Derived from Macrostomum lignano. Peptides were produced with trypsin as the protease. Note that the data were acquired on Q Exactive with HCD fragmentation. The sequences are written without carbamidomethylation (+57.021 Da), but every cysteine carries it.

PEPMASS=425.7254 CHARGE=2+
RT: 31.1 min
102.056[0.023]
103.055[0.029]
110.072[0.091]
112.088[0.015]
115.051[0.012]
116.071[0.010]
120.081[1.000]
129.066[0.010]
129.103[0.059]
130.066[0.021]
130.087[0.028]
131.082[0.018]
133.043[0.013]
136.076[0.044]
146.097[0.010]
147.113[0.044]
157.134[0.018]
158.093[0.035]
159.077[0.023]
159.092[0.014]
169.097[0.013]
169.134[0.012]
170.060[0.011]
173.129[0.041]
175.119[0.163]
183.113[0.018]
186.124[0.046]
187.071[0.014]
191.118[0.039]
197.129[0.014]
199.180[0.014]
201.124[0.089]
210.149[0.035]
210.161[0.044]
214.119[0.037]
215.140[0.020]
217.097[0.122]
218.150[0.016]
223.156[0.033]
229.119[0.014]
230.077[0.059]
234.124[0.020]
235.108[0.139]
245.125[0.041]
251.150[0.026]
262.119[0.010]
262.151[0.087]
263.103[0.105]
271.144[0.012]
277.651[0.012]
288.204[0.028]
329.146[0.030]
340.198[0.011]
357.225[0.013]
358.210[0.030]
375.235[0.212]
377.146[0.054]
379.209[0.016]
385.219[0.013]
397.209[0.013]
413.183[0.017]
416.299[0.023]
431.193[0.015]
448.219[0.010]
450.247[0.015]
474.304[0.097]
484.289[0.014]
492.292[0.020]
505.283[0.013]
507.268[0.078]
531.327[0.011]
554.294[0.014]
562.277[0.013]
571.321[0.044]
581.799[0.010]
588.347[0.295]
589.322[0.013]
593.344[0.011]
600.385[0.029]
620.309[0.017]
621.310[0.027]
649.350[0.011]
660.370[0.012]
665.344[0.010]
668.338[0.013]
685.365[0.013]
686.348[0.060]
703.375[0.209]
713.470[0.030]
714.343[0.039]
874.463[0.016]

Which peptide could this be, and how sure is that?
1. FDNVLSR, 99%

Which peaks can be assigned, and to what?
112.09: Imm-R-17, 120.08: Imm-F, 158.09: y1-17, 173.13: int. LS-28, 175.12: y1, 183.11: int. LS-18, 186.12: int. NV-28, 201.12: int. LS, 214.12: int. NV, 230.08: int. DN, 235.11: a2, 245.13: y2-17, 262.15: y2, 263.10: b2, 329.15: int. DNV, 357.23: y3-18, 358.21: y3-17, 375.24: y3, 377.15: b3, 474.30: y4, 571.32: y5-17, 588.35: y5, 685.37: y6-18, 686.35: y6-17, 703.38: y6

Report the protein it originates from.
glycogenin glucosyltransferase (A0A1I8I0Q4), residues 564 to 570; the same sequence is also encoded elsewhere (other genes: 4).

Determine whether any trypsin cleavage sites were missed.
None.

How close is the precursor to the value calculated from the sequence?
A theoretical m/z of 425.7245 puts the error at +2.1 ppm.

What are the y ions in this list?
y1, y2, y3, y4, y5 and y6.